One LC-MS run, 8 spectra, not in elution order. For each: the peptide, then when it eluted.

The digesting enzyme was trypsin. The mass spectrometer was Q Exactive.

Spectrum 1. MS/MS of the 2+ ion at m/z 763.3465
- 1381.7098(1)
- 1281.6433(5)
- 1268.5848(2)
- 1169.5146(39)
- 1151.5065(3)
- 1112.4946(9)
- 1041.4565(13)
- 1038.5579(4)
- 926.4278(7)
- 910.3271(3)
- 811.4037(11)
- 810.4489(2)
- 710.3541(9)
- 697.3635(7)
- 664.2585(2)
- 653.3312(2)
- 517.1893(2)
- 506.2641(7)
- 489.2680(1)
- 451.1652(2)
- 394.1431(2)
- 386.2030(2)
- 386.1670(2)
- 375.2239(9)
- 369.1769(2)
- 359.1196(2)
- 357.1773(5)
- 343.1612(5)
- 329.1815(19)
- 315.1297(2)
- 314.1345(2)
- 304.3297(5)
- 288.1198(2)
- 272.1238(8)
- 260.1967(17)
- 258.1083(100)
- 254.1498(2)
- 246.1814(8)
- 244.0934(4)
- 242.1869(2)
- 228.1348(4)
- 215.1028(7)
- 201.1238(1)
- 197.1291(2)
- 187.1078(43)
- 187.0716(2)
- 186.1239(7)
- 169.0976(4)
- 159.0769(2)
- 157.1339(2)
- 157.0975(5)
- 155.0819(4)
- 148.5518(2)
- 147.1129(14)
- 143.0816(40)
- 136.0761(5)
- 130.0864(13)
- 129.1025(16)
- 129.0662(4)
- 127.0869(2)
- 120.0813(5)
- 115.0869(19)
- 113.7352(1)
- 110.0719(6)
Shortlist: {"AADVGADDTGFMDIK": "99%"}
Ions assigned:
147.1129  y_1
260.1967  y_2
375.2239  y_3
506.2641  y_4
653.3312  y_5
710.3541  y_6
811.4037  y_7
926.4278  y_8
1041.4565  y_9
1112.4946  y_10
1169.5146  y_11
1268.5848  y_12
143.0816  b_2
258.1083  b_3
357.1773  b_4
129.1025  y_1-H2O
130.0864  y_1-NH3
242.1869  y_2-H2O
1151.5065  y_11-H2O
115.0869  a_2
329.1815  a_4
129.0662  internal-GA
157.0975  internal-VG
159.0769  internal-TG
187.0716  internal-AD
187.1078  internal-DV-CO
215.1028  internal-DV
228.1348  internal-VGA
244.0934  internal-GAD
272.1238  internal-DVG
343.1612  internal-ADVG
359.1196  internal-GADD
394.1431  internal-FMD
451.1652  internal-GFMD
120.0813  F immonium
Recorded at 66.7 min

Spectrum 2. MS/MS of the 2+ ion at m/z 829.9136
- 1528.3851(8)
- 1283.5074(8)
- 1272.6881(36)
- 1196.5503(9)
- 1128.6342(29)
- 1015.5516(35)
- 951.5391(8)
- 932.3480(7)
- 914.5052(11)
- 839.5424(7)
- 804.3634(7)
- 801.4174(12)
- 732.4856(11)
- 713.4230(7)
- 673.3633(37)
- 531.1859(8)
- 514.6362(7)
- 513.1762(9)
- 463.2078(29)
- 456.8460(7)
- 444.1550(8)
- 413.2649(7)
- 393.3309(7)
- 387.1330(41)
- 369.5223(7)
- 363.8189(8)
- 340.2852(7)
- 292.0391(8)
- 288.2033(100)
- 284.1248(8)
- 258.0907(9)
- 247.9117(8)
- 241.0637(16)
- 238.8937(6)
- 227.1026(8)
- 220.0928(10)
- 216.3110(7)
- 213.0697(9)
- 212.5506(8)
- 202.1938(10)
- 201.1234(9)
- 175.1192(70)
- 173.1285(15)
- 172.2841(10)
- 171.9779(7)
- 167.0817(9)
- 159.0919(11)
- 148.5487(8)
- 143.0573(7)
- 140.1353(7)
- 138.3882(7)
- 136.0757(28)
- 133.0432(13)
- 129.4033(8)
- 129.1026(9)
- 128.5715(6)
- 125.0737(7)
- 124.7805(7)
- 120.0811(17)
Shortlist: {"C[Carbamidomethyl]PEGSLTLQGVNDIR": "99%"}
Ions assigned:
175.1192  y_1
288.2033  y_2
673.3633  y_6
801.4174  y_7
914.5052  y_8
1015.5516  y_9
1128.6342  y_10
1272.6881  y_12
258.0907  b_2
387.1330  b_3
444.1550  b_4
531.1859  b_5
513.1762  b_5-H2O
133.0432  a_1
173.1285  internal-SL-CO
201.1234  internal-SL
227.1026  internal-PE
284.1248  internal-PEG
Recorded at 64.8 min

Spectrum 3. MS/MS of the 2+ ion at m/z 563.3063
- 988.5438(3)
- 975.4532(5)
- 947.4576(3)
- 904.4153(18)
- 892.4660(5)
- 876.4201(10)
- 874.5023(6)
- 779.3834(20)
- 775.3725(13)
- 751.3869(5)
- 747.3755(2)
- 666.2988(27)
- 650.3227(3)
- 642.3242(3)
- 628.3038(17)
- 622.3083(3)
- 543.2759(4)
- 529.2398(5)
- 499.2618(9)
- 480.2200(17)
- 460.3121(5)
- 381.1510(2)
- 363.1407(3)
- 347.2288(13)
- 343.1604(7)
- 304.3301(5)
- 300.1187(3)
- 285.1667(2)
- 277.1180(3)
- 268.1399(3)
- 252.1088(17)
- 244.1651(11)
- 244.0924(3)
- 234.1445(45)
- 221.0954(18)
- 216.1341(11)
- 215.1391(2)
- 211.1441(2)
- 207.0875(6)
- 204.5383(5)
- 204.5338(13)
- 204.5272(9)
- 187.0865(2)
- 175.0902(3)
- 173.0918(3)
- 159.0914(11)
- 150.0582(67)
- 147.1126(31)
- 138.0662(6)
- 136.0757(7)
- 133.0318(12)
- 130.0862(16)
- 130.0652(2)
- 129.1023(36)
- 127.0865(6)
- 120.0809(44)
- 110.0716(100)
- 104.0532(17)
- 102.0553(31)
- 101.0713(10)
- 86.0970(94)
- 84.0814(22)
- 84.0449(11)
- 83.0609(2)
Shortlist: {"HNEVWIISK": "99%"}
Ions assigned:
147.1126  y_1
234.1445  y_2
347.2288  y_3
460.3121  y_4
874.5023  y_7
988.5438  y_8
252.1088  b_2
381.1510  b_3
480.2200  b_4
666.2988  b_5
779.3834  b_6
892.4660  b_7
129.1023  y_1-H2O
130.0862  y_1-NH3
216.1341  y_2-H2O
363.1407  b_3-H2O
751.3869  a_6
244.0924  internal-NE
343.1604  internal-NEV
529.2398  internal-NEVW
84.0449  E-H2O immonium
84.0814  K-NH3 immonium
86.0970  L/I immonium
102.0553  E immonium
110.0716  H immonium
159.0914  W immonium
Likely interfering peptide: QRVDEFEAM, 2+, precursor 562.76. Ions: y_1 150.0582, y_2 221.0954, b_2 285.1667, b_4 499.2618, b_5 628.3038, b_6 775.3725, b_7 904.4153, b_8 975.4532
Recorded at 55.2 min

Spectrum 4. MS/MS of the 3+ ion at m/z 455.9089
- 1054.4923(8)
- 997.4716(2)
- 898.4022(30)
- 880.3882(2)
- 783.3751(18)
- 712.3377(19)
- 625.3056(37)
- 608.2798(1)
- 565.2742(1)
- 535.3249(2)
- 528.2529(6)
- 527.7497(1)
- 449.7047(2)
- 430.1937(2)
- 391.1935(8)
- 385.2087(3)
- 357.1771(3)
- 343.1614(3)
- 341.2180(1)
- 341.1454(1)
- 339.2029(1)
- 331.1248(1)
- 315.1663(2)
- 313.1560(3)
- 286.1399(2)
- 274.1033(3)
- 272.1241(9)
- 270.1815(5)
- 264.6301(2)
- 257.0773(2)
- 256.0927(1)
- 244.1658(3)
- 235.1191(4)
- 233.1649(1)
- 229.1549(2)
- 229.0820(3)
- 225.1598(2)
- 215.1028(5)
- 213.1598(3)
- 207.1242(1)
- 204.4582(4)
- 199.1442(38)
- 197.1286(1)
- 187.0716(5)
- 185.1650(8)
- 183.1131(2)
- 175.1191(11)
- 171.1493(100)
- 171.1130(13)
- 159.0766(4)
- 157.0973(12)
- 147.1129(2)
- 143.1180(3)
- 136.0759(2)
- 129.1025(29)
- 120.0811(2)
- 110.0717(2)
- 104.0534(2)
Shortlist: {"VVLGVDASPHSER": "99%"}
Ions assigned:
175.1191  y_1
391.1935  y_3
528.2529  y_4
264.6301  y_4^2
625.3056  y_5
313.1560  y_5^2
712.3377  y_6
783.3751  y_7
898.4022  y_8
449.7047  y_8^2
997.4716  y_9
1054.4923  y_10
527.7497  y_10^2
199.1442  b_2
608.2798  y_5-NH3
880.3882  y_8-H2O
171.1493  a_2
129.1025  internal-GV-CO
143.1180  internal-LG-CO
157.0973  internal-GV
159.0766  internal-AS
171.1130  internal-LG
185.1650  internal-VL-CO
187.0716  internal-DA
207.1242  internal-PH-CO
213.1598  internal-VL
215.1028  internal-VD
235.1191  internal-PH
256.0927  internal-DAS-H2O
270.1815  internal-VLG
272.1241  internal-GVD
274.1033  internal-DAS
286.1399  internal-VDA
343.1614  internal-GVDA
385.2087  internal-LGVD
110.0717  H immonium
Recorded at 41.1 min

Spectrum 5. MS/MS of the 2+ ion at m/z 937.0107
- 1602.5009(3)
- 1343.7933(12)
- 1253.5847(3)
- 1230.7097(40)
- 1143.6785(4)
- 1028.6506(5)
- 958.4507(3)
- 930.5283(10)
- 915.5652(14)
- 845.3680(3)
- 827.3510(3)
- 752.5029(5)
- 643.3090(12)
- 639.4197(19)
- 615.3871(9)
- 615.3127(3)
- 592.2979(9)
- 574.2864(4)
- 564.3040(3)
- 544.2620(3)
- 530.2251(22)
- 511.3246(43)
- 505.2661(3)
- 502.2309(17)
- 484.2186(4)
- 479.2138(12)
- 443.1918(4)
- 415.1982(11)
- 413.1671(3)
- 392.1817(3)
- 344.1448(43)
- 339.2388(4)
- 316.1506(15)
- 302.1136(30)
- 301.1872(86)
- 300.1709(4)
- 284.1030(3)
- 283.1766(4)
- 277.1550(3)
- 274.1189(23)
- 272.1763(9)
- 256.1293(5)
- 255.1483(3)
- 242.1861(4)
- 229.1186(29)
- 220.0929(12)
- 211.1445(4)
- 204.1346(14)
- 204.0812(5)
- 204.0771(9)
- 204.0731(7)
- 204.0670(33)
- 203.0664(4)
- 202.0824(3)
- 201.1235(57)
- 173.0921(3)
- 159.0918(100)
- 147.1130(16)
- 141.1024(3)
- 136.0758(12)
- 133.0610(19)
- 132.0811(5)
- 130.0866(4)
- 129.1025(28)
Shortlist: {"DIDWLSDIYLKPLPGK": "99%"}
Ions assigned:
147.1130  y_1
204.1346  y_2
301.1872  y_3
511.3246  y_5
639.4197  y_6
752.5029  y_7
915.5652  y_8
1028.6506  y_9
1143.6785  y_10
1230.7097  y_11
1343.7933  y_12
229.1186  b_2
344.1448  b_3
530.2251  b_4
643.3090  b_5
845.3680  b_7
958.4507  b_8
129.1025  y_1-H2O
130.0866  y_1-NH3
283.1766  y_3-H2O
827.3510  b_7-H2O
201.1235  a_2
316.1506  a_3
502.2309  a_4
615.3127  a_5
203.0664  internal-SD
211.1445  internal-PL
242.1861  internal-LK
272.1763  internal-WL-CO
274.1189  internal-DW-CO
277.1550  internal-IY
300.1709  internal-WL
302.1136  internal-DW
339.2388  internal-LKP
392.1817  internal-DIY
415.1982  internal-IDW
479.2138  internal-SDIY
505.2661  internal-DIYL
136.0758  Y immonium
159.0918  W immonium
Recorded at 95.8 min

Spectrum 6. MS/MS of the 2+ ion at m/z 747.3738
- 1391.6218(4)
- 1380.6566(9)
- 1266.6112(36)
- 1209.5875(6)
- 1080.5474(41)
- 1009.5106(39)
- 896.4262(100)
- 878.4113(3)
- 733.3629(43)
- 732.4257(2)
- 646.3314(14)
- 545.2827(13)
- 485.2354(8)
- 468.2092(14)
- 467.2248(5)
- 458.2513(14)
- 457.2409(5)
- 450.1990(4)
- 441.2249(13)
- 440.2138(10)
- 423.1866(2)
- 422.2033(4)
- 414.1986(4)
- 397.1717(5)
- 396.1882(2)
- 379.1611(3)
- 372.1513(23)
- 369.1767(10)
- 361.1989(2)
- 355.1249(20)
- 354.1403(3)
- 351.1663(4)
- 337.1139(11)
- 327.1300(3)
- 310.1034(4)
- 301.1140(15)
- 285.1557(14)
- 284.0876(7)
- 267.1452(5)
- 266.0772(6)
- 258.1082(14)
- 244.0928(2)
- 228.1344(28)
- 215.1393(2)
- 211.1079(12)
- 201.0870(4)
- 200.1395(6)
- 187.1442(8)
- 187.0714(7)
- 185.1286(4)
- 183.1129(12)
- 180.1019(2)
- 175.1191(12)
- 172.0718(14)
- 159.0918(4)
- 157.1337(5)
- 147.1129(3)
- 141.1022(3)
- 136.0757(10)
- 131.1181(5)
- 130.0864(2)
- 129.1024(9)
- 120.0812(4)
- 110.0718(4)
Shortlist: {"INGEAIYSTSPWR": "99%"}
Ions assigned:
175.1191  y_1
361.1989  y_2
458.2513  y_3
545.2827  y_4
646.3314  y_5
733.3629  y_6
896.4262  y_7
1009.5106  y_8
1080.5474  y_9
1209.5875  y_10
1266.6112  y_11
1380.6566  y_12
228.1344  b_2
285.1557  b_3
414.1986  b_4
485.2354  b_5
441.2249  y_3-NH3
878.4113  y_7-H2O
211.1079  b_2-NH3
267.1452  b_3-H2O
396.1882  b_4-H2O
397.1717  b_4-NH3
467.2248  b_5-H2O
468.2092  b_5-NH3
200.1395  a_2
457.2409  a_5
157.1337  internal-AI-CO
172.0718  internal-NG
185.1286  internal-AI
187.0714  internal-GE
201.0870  internal-EA
258.1082  internal-GEA
301.1140  internal-NGE
372.1513  internal-NGEA
136.0757  Y immonium
159.0918  W immonium
Recorded at 66.6 min

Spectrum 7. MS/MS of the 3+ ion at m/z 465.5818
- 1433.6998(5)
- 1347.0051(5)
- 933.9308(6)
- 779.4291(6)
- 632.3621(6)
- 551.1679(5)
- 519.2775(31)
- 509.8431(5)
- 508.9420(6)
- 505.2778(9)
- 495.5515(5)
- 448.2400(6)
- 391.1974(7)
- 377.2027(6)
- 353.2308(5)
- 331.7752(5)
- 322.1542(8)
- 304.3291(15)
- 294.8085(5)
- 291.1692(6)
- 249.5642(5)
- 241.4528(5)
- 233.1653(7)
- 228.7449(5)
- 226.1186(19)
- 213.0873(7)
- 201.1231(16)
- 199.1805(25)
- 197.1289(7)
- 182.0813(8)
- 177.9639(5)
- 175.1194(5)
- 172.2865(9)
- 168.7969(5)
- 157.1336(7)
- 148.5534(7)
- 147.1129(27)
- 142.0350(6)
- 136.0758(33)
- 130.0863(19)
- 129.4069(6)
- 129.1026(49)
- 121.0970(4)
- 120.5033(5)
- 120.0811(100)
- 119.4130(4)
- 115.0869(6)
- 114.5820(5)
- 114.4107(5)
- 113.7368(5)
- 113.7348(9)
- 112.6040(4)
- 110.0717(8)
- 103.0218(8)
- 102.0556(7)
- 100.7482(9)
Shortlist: {"FKDPQFLAATEK": "99%"}
Ions assigned:
147.1129  y_1
377.2027  y_3
448.2400  y_4
519.2775  y_5
632.3621  y_6
779.4291  y_7
391.1974  b_3
129.1026  y_1-H2O
130.0863  y_1-NH3
102.0556  E immonium
120.0811  F immonium
Recorded at 56.2 min

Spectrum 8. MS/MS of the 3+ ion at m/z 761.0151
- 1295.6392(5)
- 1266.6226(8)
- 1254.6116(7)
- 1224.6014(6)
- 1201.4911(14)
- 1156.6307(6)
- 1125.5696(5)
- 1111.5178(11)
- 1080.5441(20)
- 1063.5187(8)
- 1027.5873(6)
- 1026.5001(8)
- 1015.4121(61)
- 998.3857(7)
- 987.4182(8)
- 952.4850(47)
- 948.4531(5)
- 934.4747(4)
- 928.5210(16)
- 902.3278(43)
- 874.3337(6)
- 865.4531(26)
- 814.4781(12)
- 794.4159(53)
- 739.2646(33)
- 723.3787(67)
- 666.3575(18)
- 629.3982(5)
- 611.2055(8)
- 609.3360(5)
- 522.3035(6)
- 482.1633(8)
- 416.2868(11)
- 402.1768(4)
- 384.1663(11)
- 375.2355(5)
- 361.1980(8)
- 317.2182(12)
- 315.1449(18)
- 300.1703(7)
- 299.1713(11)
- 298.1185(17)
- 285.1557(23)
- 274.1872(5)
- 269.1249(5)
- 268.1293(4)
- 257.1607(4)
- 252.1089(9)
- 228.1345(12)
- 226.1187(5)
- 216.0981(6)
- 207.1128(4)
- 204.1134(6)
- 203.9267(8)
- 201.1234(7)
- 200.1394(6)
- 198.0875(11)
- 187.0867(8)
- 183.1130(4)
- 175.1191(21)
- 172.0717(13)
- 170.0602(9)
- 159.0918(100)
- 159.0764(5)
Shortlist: {"HNDDEQYLWQSAAGGSFTVR": "99%"}
Ions assigned:
175.1191  y_1
274.1872  y_2
375.2355  y_3
522.3035  y_4
609.3360  y_5
666.3575  y_6
723.3787  y_7
794.4159  y_8
865.4531  y_9
952.4850  y_10
1080.5441  y_11
1266.6226  y_12
252.1089  b_2
482.1633  b_4
611.2055  b_5
739.2646  b_6
902.3278  b_7
1015.4121  b_8
1201.4911  b_9
257.1607  y_2-NH3
934.4747  y_10-H2O
1063.5187  y_11-NH3
998.3857  b_8-NH3
874.3337  a_7
987.4182  a_8
159.0764  internal-SA
183.1130  internal-TV-H2O
198.0875  internal-QS-H2O
201.1234  internal-TV
216.0981  internal-QS
300.1703  internal-LW
315.1449  internal-WQ
384.1663  internal-WQS-H2O
402.1768  internal-WQS
159.0918  W immonium
Recorded at 75.0 min